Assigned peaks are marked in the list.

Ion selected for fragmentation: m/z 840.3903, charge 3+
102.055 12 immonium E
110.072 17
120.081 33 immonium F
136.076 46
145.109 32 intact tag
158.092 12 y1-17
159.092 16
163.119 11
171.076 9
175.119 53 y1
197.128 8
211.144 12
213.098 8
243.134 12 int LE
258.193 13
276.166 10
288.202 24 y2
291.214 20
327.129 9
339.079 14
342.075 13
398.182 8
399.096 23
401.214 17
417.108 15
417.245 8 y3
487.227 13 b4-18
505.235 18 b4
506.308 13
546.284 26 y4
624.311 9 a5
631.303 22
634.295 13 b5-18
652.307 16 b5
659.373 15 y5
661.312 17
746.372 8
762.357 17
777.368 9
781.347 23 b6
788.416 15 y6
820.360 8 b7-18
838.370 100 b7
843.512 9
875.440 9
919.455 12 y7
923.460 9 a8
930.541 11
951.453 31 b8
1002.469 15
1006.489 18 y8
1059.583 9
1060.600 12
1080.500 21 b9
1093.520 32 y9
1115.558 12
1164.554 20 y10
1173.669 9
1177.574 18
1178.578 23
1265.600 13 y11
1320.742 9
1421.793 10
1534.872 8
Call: [iTRAQ4plex]-EGSSFEGLESSTASSMELEELR
Certainty: 0.99
Mods: an iTRAQ 4-plex tag on the N-terminus
Formula: C101[13C]3H167N26[15N]O43S
Precursor mass error: -0.5 ppm
Share of listed intensity explained: 54%
Protein: Golgin subfamily A member 5 (Golga5, Q9QYE6)
Position in protein: 449-470
Species: Mus musculus
Measured neutral mass: 2518.149 Da

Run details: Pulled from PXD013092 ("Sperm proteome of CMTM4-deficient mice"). The origin of the sample is Mus musculus. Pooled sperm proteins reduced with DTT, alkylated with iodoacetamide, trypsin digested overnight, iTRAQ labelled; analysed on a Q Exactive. Experimental condition: material: sperm; itraq mix: Cmtm4 knockout and wild type. Digestion was done with trypsin. The data come from Q Exactive.